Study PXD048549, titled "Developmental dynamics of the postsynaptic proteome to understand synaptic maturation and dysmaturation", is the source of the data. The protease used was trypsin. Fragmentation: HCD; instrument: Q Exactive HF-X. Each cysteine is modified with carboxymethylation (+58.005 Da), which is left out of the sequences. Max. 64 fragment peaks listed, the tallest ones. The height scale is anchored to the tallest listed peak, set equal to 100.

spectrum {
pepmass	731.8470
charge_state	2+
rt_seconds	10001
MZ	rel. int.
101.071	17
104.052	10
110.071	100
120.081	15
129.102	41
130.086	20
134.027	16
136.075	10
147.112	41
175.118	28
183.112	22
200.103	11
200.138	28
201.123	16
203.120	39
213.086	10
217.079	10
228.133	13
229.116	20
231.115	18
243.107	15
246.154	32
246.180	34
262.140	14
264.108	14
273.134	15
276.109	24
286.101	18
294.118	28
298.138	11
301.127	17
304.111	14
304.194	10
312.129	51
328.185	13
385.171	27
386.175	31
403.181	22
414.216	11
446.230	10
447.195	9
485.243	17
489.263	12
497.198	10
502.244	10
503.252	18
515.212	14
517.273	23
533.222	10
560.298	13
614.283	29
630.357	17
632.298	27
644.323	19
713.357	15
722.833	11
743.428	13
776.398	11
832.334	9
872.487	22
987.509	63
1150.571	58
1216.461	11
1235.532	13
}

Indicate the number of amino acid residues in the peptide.
13 residues in total.

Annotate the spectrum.
ion	m/z
y1 +K	147.112
y2 +D	262.140
y4 +NL	489.263
y5 +A	560.298
y9	987.509
b2 +QV	228.133
y1-H2O	129.102
y1-NH3	130.086
a1	101.071
a2	200.138
precursor-H2O(2+)	722.833

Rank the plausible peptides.
QVCSGEQLANLDK
Certainty: 90%
Probably co-isolated: SSHYDELLAAEAR (2+, m/z 731.35): y1 175.118, y2 246.154, b3 312.129, y5 517.273, y6 630.357, y8 872.487, y10 1150.571